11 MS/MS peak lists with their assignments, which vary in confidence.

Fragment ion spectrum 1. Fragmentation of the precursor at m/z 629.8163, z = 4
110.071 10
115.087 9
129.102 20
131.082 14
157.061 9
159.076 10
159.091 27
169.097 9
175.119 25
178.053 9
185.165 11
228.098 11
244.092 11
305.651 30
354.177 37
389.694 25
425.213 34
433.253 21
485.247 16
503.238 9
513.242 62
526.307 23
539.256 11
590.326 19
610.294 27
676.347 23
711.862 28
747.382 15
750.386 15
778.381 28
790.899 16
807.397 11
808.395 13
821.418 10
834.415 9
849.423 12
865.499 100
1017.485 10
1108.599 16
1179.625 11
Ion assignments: 110.07 immonium H, 131.08 internal AS-CO, 159.08 internal AS, 159.09 immonium W, 169.10 internal PA, 175.12 y1+, 244.09 internal AGD, 305.65 b6++, 354.18 b7++, 389.69 b8++, 425.21 b9++, 433.25 y7++, 485.25 a5+, 503.24 b11-H2O++, 513.24 b5+, 526.31 y4+, 539.26 b12-NH3++, 590.33 y10++, 610.29 b6+, 676.35 y12++, 711.86 y13++, 747.38 y14++, 750.39 a8+, 778.38 b8+, 790.90 y15++, 834.42 y16++, 849.42 b9+, 865.50 y7+, 1108.60 y9+
Putative IDs:
* GRP(ox)GEPPAASSAAGDAGWPNKHTLR, 70%

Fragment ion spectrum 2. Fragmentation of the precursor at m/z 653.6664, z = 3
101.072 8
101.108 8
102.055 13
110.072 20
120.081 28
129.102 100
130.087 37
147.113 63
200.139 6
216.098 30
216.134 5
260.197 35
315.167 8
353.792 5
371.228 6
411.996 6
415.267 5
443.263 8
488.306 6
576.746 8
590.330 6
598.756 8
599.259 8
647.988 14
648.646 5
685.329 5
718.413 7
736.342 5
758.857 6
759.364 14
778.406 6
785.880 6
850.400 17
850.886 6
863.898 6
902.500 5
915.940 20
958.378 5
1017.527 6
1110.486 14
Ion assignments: 101.07 immonium Q, 101.11 a1+, 102.06 immonium E, 120.08 immonium F, 129.10 y1-H2O+, 130.09 y1-NH3+, 147.11 y1+, 216.10 internal SQ, 216.13 b2+, 260.20 y2+, 315.17 internal SQV, 371.23 y3-H2O+, 415.27 a4+, 443.26 b4+, 488.31 y4+, 590.33 b5+, 647.99 precursor-NH3+++, 685.33 y13++, 736.34 b14++, 758.86 y14++, 778.41 b7+, 785.88 b15++, 850.40 b16++, 902.50 y8+, 915.94 y17++
Putative IDs:
* KSQVFSTAADGQTQVEIK + a sodium ion in place of a proton (+21.982 Da) (site open), 90%

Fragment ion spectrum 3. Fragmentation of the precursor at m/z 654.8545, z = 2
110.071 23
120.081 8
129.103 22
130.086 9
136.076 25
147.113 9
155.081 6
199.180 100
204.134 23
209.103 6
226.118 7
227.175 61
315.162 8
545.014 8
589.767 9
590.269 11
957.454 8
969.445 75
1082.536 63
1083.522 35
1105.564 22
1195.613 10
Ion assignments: 129.10 y1-H2O+, 130.09 y1-NH3+, 147.11 y1+, 199.18 a2+, 204.13 y2+, 227.18 b2+, 315.16 y3-H2O+, 969.45 y9+, 1082.54 y10+, 1105.56 b10+, 1195.61 y11+
Putative IDs:
* LLLSSETPIEGK and a sodium ion in place of a proton (+21.982 Da), position not fixed by the fragments, 40%

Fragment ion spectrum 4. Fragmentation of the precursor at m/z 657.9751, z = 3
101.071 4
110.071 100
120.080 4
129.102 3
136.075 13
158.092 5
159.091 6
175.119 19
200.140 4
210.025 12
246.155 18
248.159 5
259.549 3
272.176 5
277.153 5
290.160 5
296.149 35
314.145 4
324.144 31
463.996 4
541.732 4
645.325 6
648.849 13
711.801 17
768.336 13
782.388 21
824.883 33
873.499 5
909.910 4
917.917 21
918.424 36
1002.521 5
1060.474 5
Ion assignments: 101.07 immonium Q, 110.07 immonium H, 136.08 immonium Y, 158.09 y1-NH3+, 159.09 immonium W, 175.12 y1+, 246.16 y2+, 296.15 a2+, 324.14 b2+, 645.33 y6+, 711.80 y12++, 768.34 y13++, 782.39 y7+, 824.88 y14++, 917.92 y15++, 918.42 y15++ iso1, 1060.47 y9+
Putative IDs:
* HWILPQDYDHAQAEAR with a sodium ion in place of a proton (+21.982 Da) (unlocalised), 90%

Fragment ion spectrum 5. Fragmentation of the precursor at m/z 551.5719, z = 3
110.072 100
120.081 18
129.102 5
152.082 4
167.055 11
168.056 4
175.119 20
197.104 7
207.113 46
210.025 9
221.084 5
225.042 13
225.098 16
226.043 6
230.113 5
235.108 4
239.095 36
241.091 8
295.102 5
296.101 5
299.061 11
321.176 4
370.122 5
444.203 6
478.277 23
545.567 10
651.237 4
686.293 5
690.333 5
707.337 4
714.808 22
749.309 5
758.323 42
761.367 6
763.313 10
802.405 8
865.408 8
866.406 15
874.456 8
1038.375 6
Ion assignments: 110.07 immonium H, 120.08 immonium F, 175.12 y1+, 197.10 a2+, 225.10 b2+, 478.28 y4+, 545.57 precursor-H2O+++, 686.29 y13++, 707.34 y6+, 714.81 y14++, 749.31 y15-H2O++, 758.32 y15++, 865.41 y8+
Putative IDs:
* HSGPNSADSANDGFVR plus a sodium ion in place of a proton (+21.982 Da), site not determined, 40%

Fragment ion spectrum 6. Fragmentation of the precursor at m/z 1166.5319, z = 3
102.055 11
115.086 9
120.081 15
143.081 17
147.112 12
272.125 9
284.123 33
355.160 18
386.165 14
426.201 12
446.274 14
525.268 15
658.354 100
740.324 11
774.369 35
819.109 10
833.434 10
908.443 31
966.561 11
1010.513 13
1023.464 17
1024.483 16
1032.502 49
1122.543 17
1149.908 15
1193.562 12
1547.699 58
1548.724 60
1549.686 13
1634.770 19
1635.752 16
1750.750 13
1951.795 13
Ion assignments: 102.06 immonium E, 115.09 a2+, 120.08 immonium F, 143.08 b2+, 147.11 y1+, 272.13 b3+, 284.12 internal PGE, 355.16 internal PGEA, 386.17 b4+, 446.27 y3+, 525.27 internal PGEAAV, 658.35 y5+, 774.37 y14++, 908.44 y7+, 1023.46 y8+, 1122.54 y9+, 1547.70 y29-H2O++, 1634.77 y15+, 1750.75 b17+
Putative IDs:
* AAENPDWPHAGAEGAEFLSPGEAAVDSYPN(deam)WLK, 90%

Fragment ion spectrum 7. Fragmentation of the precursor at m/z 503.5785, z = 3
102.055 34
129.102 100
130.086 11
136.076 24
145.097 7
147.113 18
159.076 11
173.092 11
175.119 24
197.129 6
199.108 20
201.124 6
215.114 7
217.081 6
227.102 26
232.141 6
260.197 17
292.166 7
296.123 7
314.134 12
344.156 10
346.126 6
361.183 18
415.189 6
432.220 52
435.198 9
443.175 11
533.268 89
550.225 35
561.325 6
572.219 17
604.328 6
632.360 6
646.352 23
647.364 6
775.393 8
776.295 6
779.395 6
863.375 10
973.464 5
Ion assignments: 102.06 immonium E, 136.08 immonium Y, 145.10 internal TA-CO, 173.09 internal TA, 175.12 y1+, 199.11 internal PE-CO, 217.08 internal ES, 227.10 internal PE, 292.17 b2+, 296.12 internal PES-H2O, 314.13 internal PES, 344.16 y2-NH3+, 346.13 internal ESE, 361.18 y2+, 415.19 y3-NH3+, 432.22 y3+, 443.18 internal PESE, 533.27 y4+, 572.22 internal PESEE, 646.35 y5+, 775.39 y6+, 863.38 b7+, 973.46 y8-H2O+
Putative IDs:
* YKPESEELTAE(cam)R, 70%

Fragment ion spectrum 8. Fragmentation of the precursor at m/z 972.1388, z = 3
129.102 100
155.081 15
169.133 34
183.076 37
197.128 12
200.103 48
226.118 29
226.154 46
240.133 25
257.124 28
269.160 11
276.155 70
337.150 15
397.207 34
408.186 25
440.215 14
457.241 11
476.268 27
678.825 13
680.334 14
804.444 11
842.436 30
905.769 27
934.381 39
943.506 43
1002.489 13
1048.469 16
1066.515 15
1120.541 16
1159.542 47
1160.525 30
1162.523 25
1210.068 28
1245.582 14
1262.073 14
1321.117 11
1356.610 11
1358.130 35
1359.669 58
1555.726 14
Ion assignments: 155.08 internal GP, 169.13 internal PV-CO, 183.08 b2-NH3+, 197.13 internal PV, 200.10 b2+, 226.12 internal GPA, 226.15 internal PK, 240.13 internal PAA, 257.12 b3+, 276.16 y2+, 337.15 b4-NH3+, 397.21 internal PVEA, 408.19 b5-NH3+, 476.27 y4+, 680.33 y13++, 804.44 y7+, 905.77 y27+++, 934.38 b10+, 1066.52 y20++, 1120.54 y10+, 1159.54 b12+, 1210.07 y23++, 1245.58 y24++, 1262.07 b26-NH3++, 1321.12 y26-NH3++, 1358.13 y27++, 1359.67 y13+, 1555.73 b16+
Putative IDs:
* AQGPAASAEEPKPVEAPAANSDQTVTVKE and a sodium ion in place of a proton (+21.982 Da), position not fixed by the fragments, 40%

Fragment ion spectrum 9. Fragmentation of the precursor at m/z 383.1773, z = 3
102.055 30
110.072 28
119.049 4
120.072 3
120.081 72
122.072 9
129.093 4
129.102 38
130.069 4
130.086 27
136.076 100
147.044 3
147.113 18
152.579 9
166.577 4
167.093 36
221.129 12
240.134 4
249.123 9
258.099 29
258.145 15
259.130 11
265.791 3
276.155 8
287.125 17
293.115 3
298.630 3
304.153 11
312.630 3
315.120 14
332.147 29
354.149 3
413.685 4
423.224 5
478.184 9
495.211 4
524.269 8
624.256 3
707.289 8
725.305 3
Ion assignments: 102.06 immonium E, 110.07 immonium H, 120.08 immonium F, 129.10 y1-H2O+, 130.07 y2-NH3++, 130.09 y1-NH3+, 136.08 immonium Y, 147.11 y1+, 166.58 b2++, 221.13 internal TF-CO, 249.12 internal TF, 258.15 y2-H2O+, 259.13 y2-NH3+, 276.16 y2+, 293.12 internal YE, 304.15 a2+, 312.63 b4++, 332.15 b2+, 354.15 b5-H2O++, 423.22 y3+, 495.21 b3+, 524.27 y4+, 624.26 b4+, 707.29 b5-H2O+, 725.31 b5+
Putative IDs:
* HH(cam)YETFEK, 35%
* H(cam)HYETFEK, 25%
* (cam)-HHYETFEK, 15%

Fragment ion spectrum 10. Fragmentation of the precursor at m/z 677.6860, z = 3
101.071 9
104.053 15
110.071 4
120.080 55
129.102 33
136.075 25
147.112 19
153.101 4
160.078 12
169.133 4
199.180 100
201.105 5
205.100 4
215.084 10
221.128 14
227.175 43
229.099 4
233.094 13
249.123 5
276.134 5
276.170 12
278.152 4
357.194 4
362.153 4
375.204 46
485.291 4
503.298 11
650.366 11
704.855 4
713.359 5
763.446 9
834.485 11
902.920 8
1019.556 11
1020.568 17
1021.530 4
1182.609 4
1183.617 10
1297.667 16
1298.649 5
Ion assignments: 101.07 immonium Q, 104.05 immonium M, 120.08 immonium F, 129.10 y1-H2O+, 136.08 immonium Y, 147.11 y1+, 199.18 a2+, 201.11 internal PM-CO, 205.10 internal MT-CO, 215.08 internal MT-H2O, 221.13 internal TF-CO, 227.18 b2+, 229.10 internal PM, 233.09 internal MT, 249.12 internal TF, 276.13 internal FQ, 276.17 internal FK, 278.15 y2+, 357.19 y3-H2O+, 375.20 y3+, 485.29 y4-H2O+, 503.30 y4+, 650.37 y5+, 713.36 y12++, 763.45 y6+, 834.49 y7+, 1019.56 y9+
Putative IDs:
* LIMTFQN(deam)YGQALFKPMK, 80%
* LIMTFQNYGQ(deam)ALFKPMK, 10%

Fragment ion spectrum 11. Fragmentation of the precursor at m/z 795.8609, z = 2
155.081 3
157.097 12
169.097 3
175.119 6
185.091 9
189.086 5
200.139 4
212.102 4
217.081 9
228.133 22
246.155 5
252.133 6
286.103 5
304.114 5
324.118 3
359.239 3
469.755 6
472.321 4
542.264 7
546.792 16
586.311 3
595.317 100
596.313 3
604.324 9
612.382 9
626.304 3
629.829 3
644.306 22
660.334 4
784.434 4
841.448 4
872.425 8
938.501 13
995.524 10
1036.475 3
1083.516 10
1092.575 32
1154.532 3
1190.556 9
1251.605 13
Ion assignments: 155.08 internal PG, 157.10 internal SP-CO, 175.12 y1+, 185.09 internal SP, 189.09 a2+, 212.10 internal GPG, 217.08 b2+, 246.16 y2+, 252.13 internal PPG, 286.10 b3-H2O+, 304.11 b3+, 359.24 y3+, 469.76 y10-H3PO4++, 472.32 y4+, 546.79 y12-H3PO4++, 595.32 y13-H3PO4++, 612.38 y6-H3PO4+, 644.31 y13++, 784.43 y8-H3PO4+, 841.45 y9-H3PO4+, 938.50 y10-H3PO4+, 995.52 y11-H3PO4+, 1036.48 y10+, 1092.58 y12-H3PO4+, 1190.56 y12+
Putative IDs:
* SESPPGPGGDAS(ph)LLAR, 95%

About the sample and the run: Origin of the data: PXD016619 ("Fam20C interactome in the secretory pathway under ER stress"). Sample source (organism): Homo sapiens. Sample details: strain: HepG2; material: cells; genotype: FLAG-tagged Fam20C overexpression; extract: anti-FLAG immunoprecipitation, in-gel digest. Proteins were digested with trypsin. How were the spectra acquired? On Q Exactive, using HCD.